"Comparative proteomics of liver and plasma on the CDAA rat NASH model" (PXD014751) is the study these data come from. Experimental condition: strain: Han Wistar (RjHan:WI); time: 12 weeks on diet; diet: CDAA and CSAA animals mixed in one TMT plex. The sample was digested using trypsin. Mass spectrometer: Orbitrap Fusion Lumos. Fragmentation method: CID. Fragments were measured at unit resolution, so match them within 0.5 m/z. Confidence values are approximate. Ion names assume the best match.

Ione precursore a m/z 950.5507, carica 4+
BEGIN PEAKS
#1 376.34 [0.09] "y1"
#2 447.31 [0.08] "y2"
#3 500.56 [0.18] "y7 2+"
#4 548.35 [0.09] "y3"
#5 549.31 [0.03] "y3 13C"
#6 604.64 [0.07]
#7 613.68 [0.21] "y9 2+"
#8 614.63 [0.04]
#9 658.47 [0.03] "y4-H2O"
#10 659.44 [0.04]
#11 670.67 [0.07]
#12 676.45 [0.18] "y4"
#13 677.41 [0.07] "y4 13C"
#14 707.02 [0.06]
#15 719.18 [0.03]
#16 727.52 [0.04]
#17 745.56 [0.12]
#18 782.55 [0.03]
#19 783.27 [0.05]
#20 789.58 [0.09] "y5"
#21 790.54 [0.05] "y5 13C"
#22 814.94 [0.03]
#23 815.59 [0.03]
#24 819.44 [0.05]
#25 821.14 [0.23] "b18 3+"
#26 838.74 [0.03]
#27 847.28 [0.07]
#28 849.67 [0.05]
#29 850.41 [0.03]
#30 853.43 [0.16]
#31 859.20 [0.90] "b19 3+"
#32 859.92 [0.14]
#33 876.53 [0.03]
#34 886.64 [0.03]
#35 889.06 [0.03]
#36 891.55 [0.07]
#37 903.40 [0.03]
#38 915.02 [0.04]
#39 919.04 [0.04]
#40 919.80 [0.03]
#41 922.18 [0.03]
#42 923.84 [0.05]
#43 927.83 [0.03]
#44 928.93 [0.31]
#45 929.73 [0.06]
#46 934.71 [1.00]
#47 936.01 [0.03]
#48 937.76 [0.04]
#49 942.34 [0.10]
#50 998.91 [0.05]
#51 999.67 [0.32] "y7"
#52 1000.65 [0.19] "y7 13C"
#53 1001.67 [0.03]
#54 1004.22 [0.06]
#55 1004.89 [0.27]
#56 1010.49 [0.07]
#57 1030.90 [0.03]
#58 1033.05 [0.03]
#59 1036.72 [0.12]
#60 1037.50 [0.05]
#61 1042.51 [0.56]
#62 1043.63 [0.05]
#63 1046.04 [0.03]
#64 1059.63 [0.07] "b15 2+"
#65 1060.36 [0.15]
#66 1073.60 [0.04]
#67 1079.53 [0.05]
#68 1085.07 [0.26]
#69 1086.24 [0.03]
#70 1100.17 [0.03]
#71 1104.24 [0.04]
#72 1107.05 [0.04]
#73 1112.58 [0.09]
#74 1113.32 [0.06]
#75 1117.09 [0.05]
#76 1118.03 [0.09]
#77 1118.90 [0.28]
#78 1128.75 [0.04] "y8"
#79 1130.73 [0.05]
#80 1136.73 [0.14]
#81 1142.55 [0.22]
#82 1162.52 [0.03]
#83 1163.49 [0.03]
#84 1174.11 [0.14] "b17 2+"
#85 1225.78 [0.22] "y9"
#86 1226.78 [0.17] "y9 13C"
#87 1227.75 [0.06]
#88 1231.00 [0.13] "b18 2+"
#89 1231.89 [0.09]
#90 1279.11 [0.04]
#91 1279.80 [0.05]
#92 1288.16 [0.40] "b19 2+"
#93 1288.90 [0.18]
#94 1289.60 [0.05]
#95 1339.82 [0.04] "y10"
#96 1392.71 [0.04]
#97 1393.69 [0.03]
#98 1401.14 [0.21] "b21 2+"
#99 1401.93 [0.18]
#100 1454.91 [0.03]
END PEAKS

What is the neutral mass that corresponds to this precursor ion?
Evaluating 4 × (m/z − 1.00728) gives 3798.174 Da.

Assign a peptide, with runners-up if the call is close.
(+229.16)-IAIQHLDK(+229.16)ISDNVLVDINNPEPLIQTAK(+229.16) (prob. 99%)